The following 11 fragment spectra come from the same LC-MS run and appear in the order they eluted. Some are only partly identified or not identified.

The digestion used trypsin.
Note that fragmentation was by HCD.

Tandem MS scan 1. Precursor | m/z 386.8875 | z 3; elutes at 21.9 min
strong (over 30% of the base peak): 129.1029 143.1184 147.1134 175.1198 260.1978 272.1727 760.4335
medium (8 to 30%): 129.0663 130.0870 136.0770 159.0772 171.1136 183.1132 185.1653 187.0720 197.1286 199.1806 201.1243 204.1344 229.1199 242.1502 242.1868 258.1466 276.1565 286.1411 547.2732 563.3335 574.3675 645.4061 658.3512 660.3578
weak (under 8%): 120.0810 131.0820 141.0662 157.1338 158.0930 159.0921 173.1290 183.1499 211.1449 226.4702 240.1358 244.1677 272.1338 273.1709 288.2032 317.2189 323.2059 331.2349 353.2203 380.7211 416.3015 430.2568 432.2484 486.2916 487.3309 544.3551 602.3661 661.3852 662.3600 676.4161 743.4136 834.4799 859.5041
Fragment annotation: 175.1198 y1 +R, 416.3015 y3 +IK, 487.3309 y4 +A, 244.1677 y4++, 574.3675 y5 +S, 645.4061 y6 +A, 323.2059 y6++, 760.4335 y7 +D, 380.7211 y7++, 859.5041 y8 +V, 430.2568 y8++, 229.1199 b2 +ID, 158.0930 y1-NH3, 743.4136 y7-NH3, 201.1243 a2, 286.1411 int(DAV)
Interpretation: IDAVDASAIKR [firm, 99%]

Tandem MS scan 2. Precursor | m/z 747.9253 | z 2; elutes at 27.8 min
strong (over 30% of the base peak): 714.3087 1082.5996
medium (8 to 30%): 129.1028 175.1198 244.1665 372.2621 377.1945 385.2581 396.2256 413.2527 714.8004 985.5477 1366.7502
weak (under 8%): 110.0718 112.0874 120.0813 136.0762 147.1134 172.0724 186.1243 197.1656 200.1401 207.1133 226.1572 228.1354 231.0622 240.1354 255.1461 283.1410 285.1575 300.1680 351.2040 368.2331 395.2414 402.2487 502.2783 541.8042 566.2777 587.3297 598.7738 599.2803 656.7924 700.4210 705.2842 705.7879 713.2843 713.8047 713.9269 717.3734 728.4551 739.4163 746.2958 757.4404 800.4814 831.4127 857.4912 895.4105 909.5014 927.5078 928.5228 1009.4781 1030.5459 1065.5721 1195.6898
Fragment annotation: 175.1198 y1 +R, 402.2487 y3 +VQ, 857.4912 y7, 928.5228 y8 +A, 985.5477 y9 +G, 1082.5996 y10 +P, 541.8042 y10++, 1195.6898 y11 +L, 1366.7502 y13 +GN, 186.1243 b2 +KG, 300.1680 b3 +N, 413.2527 b4 +L, 1065.5721 y10-NH3, 283.1410 b3-NH3, 395.2414 b4-H2O, 396.2256 b4-NH3, 385.2581 a4, 739.4163 p-NH3++, 172.0724 int(GN), 200.1401 int(NL-CO), 228.1354 int(NL), 285.1575 int(GNL), 112.0874 imm(R-NH3)
Interpretation: KGNLPGAENLVVQR [firm, 99%]

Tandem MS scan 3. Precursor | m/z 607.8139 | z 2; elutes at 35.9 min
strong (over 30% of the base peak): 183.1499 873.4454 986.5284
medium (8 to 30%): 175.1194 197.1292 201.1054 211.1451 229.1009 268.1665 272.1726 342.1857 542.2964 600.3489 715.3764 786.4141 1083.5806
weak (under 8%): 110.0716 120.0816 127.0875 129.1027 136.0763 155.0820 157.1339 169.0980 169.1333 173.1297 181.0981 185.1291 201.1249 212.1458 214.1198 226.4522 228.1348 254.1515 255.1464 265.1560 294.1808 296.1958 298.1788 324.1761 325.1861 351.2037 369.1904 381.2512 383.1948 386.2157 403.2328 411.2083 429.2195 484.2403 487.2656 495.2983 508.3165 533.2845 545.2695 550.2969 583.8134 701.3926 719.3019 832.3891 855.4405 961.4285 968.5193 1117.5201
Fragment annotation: 175.1194 y1 +R, 272.1726 y2 +P, 386.2157 y3 +N, 487.2656 y4 +T, 600.3489 y5 +L, 715.3764 y6 +D, 786.4141 y7 +A, 873.4454 y8 +S, 986.5284 y9 +I, 1083.5806 y10 +P, 542.2964 y10++, 229.1009 b2 +MP, 342.1857 b3 +I, 429.2195 b4 +S, 255.1464 y2-NH3, 369.1904 y3-NH3, 855.4405 y8-H2O, 968.5193 y9-H2O, 533.2845 y10-H2O++, 324.1761 b3-H2O, 411.2083 b4-H2O, 201.1054 a2, 173.1297 int(IS-CO), 183.1499 int(PI-CO), 201.1249 int(IS), 211.1451 int(PI), 298.1788 int(PIS), 484.2403 int(PISAD), 212.1458 int(PI) isotope
Interpretation: MPISADLTNPR [firm, 99%]

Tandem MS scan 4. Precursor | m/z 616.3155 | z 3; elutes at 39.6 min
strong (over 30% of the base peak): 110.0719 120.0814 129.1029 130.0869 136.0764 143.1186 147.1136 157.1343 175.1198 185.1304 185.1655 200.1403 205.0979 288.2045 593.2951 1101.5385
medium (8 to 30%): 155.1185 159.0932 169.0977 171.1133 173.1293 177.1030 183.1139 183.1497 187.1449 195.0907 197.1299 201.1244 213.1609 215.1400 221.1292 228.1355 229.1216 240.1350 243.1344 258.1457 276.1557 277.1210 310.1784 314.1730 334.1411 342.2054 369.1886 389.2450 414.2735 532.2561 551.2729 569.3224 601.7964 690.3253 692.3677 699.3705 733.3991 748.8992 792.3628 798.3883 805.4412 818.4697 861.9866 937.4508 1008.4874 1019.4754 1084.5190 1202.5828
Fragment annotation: 147.1136 y1 +K, 310.1784 y2 +Y, 690.3253 y5 +NHE, 1101.5385 y9, 551.2729 y9++, 1202.5828 y10 +T, 601.7964 y10++, 213.1609 b2 +IV, 129.1029 y1-H2O, 130.0869 y1-NH3, 1084.5190 y9-NH3, 185.1655 a2, 334.1411 int(GFE), 110.0719 imm(H), 120.0814 imm(F), 136.0764 imm(Y)
Interpretation: IVGFEVTPNSINHEYK [good, 90%]

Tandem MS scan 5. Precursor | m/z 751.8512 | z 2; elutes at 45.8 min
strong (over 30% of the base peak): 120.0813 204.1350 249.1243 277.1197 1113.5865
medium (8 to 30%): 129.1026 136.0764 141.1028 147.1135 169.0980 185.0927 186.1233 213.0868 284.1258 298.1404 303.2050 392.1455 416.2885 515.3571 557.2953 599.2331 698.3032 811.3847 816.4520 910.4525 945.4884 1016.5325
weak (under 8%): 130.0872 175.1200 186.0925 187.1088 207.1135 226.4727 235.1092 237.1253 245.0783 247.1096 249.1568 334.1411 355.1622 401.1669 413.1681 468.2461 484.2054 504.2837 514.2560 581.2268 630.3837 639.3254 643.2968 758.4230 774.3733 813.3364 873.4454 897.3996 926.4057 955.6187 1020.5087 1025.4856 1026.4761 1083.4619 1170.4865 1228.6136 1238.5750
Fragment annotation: 175.1200 y1 +R, 758.4230 y7, 873.4454 y8 +D, 1020.5087 y9 +F, 1238.5750 y11 +SM, 247.1096 b2-H2O, 334.1411 b3-H2O, 237.1253 a2, 120.0813 imm(F), 136.0764 imm(Y)
Interpretation: YTSMFDAQVDAVR [good, 90%]

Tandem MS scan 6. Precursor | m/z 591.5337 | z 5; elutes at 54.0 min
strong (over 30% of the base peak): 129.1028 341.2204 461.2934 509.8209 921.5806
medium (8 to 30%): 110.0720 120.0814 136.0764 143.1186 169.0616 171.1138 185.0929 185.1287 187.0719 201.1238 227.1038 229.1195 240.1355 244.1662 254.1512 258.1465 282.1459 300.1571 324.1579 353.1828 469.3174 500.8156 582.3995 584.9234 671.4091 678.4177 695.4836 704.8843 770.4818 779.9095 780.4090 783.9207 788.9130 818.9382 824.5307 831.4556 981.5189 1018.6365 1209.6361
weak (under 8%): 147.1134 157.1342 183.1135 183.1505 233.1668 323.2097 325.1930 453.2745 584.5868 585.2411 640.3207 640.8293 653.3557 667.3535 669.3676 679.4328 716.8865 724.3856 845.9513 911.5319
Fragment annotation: 147.1134 y1 +K, 244.1662 y2 +P, 341.2204 y3 +P, 171.1138 y3++, 469.3174 y4 +K, 582.3995 y5 +I, 695.4836 y6 +L, 824.5307 y7 +E, 921.5806 y8 +P, 461.2934 y8++, 1018.6365 y9 +P, 509.8209 y9++, 187.0719 b2 +EG, 300.1571 b3 +I, 129.1028 y1-H2O, 323.2097 y3-H2O, 500.8156 y9-H2O++, 671.4091 y12-H2O++, 169.0616 b2-H2O, 282.1459 b3-H2O, 353.1828 b4-H2O, 667.3535 b12-H2O++, 716.8865 b13-H2O++, 788.9130 b15-H2O++, 845.9513 b16-NH3++, 157.1342 int(IA-CO), 185.1287 int(IA), 201.1238 int(VE-CO), 227.1038 int(PE), 229.1195 int(VE), 240.1355 int(EK-H2O), 258.1465 int(EK), 324.1579 int(PPE), 453.2745 int(PELI), 678.4177 int(PPELIK), 724.3856 int(PIYNHV), 110.0720 imm(H), 136.0764 imm(Y)
Interpretation: EGIAVEKPIYNHVSGLLDPPELIKPPK [good, 90%]

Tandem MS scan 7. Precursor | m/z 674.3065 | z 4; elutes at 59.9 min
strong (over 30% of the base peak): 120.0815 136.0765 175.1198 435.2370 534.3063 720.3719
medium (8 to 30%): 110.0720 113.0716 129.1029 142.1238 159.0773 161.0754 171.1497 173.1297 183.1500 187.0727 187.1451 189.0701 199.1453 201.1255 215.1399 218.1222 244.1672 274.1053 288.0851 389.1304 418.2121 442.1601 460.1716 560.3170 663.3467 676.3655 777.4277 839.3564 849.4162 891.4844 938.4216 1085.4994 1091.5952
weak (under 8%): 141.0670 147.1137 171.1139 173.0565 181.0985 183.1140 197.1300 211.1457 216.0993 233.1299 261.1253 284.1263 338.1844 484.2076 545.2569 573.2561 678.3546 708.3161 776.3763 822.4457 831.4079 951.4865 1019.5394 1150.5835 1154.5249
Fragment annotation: 175.1198 y1 +R, 338.1844 y2 +Y, 435.2370 y3 +P, 218.1222 y3++, 534.3063 y4 +V, 663.3467 y5 +E, 720.3719 y6 +G, 849.4162 y7 +E, 776.3763 y13++, 1154.5249 y20++, 215.1399 b2 +IT, 573.2561 b6, 418.2121 y3-NH3, 831.4079 y7-H2O, 197.1300 b2-H2O, 484.2076 b5-H2O, 187.1451 a2, 244.1672 a3, 545.2569 a6, 141.0670 int(TG-H2O), 159.0773 int(TG), 173.0565 int(GD), 187.0727 int(DA), 233.1299 int(PY-CO), 261.1253 int(PY), 274.1053 int(TGD), 284.1263 int(DAP), 288.0851 int(GDD), 389.1304 int(TGDD), 708.3161 int(PGETWH), 110.0720 imm(H), 120.0815 imm(F), 136.0765 imm(Y)
Interpretation: ITGDDAPGETWHMVFSTEGEVPYR [good, 90%]

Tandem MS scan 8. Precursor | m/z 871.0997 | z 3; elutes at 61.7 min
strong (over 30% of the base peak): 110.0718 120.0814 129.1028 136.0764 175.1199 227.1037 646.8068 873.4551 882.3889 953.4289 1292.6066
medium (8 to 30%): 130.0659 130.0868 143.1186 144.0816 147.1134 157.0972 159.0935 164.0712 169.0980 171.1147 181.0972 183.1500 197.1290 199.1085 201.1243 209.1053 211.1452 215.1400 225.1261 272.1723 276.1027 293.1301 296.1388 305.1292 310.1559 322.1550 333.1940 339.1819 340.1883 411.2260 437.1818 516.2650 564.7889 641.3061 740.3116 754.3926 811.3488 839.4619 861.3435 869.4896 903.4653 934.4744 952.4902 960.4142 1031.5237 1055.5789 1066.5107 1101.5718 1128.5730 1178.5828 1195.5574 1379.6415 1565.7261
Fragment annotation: 147.1134 y1 +K, 934.4744 y8, 1031.5237 y9 +P, 516.2650 y9++, 1128.5730 y10 +P, 564.7889 y10++, 641.3061 b5, 754.3926 b6 +I, 952.4902 b8 +PT, 1178.5828 b10 +PE, 129.1028 y1-H2O, 130.0868 y1-NH3, 225.1261 b2-NH3, 110.0718 imm(H), 120.0814 imm(F)
Interpretation: IQFHDIPTPEFASPPPDFNSLNK [good, 90%]

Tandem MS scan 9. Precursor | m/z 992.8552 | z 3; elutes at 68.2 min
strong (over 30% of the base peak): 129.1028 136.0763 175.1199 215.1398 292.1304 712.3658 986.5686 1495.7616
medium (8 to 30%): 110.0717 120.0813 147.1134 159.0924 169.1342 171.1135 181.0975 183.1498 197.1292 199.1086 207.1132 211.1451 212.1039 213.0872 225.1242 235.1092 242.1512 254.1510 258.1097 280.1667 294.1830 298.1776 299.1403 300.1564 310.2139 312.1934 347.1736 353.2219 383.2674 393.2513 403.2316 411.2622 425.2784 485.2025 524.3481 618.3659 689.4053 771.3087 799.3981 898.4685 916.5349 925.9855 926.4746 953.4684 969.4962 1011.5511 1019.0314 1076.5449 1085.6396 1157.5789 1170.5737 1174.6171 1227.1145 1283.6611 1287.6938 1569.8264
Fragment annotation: 175.1199 y1 +R, 618.3659 y6, 689.4053 y7 +A, 986.5686 y10 +PSI, 1085.6396 y11 +V, 1287.6938 y13 +SD, 1569.8264 y16 +PGQ, 925.9855 y19++ +HGS, 969.4962 y20++ +S, 1019.0314 y21++ +V, 1076.5449 y22++ +D, 1170.5737 y24++ +GM, 1227.1145 y25++ +L, 1283.6611 y26++ +I, 197.1292 b2 +VP, 298.1776 b3 +T, 411.2622 b4 +I, 524.3481 b5 +I, 280.1667 b3-H2O, 393.2513 b4-H2O, 169.1342 a2, 383.2674 a4, 242.1512 int(AAV), 294.1830 int(PTI-H2O), 312.1934 int(PTI), 425.2784 int(PTII), 485.2025 int(PGQSD), 110.0717 imm(H)
Interpretation: VPTIILGMDVSHGSPGQSDVPSIAAVVSSR [tentative, 50%] or VPTIIIGMDVSHGSPGQSDVPSIAAVVSSR [tentative, 50%]
I/L variants: identical fragment masses.

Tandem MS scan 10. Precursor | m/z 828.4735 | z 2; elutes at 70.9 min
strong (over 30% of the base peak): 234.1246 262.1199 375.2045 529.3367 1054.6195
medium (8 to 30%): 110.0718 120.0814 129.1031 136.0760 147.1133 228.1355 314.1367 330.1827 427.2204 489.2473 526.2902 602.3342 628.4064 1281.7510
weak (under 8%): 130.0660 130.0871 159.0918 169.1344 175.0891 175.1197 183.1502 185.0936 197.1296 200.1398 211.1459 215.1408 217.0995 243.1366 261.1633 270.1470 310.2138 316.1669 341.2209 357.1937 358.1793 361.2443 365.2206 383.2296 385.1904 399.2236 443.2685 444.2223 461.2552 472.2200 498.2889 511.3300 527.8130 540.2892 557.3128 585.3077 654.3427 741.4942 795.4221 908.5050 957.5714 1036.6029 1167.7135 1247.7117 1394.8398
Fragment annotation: 147.1133 y1 +K, 361.2443 y3 +TL, 529.3367 y5 +PA, 628.4064 y6 +V, 741.4942 y7 +I, 957.5714 y9 +SE, 1054.6195 y10 +P, 527.8130 y10++, 1167.7135 y11 +L, 1281.7510 y12 +N, 1394.8398 y13 +L, 262.1199 b2 +NF, 375.2045 b3 +L, 489.2473 b4 +N, 602.3342 b5 +L, 129.1031 y1-H2O, 130.0871 y1-NH3, 511.3300 y5-H2O, 1036.6029 y10-H2O, 357.1937 b3-H2O, 358.1793 b3-NH3, 472.2200 b4-NH3, 585.3077 b5-NH3, 234.1246 a2, 461.2552 a4, 169.1344 int(VP-CO), 183.1502 int(LP-CO), 185.0936 int(PS), 197.1296 int(VP), 200.1398 int(LN-CO), 211.1459 int(LP), 215.1408 int(TL), 228.1355 int(LN), 243.1366 int(EI), 261.1633 int(FL), 270.1470 int(PAT), 310.2138 int(IVP), 314.1367 int(PSE), 341.2209 int(LNL), 383.2296 int(PATL), 427.2204 int(LPSE), 526.2902 int(PSEIV), 120.0814 imm(F)
Interpretation: NFLNLPSEIVPATLK [firm, 99%]

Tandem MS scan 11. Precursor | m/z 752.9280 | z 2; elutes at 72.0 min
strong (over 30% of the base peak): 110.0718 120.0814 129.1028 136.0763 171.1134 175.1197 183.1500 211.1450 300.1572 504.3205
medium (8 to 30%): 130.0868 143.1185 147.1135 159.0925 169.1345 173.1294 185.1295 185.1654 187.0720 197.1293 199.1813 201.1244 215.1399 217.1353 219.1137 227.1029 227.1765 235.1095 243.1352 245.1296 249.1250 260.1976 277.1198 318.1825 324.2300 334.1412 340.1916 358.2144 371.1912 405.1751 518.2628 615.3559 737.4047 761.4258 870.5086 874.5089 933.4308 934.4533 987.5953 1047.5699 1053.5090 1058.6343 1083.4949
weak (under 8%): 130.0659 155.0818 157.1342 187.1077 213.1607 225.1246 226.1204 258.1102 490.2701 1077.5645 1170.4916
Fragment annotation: 147.1135 y1 +K, 260.1976 y2 +I, 504.3205 y4 +PF, 761.4258 y6 +EQ, 874.5089 y7 +L, 987.5953 y8 +L, 1058.6343 y9 +A, 171.1134 b2 +LG, 300.1572 b3 +E, 518.2628 b5 +FA, 129.1028 y1-H2O, 130.0868 y1-NH3, 615.3559 y5-NH3, 143.1185 a2, 490.2701 a5, 334.1412 int(GEF), 358.2144 int(PFI), 120.0814 imm(F)
Interpretation: LGEFALLEQPFIK [good, 90%]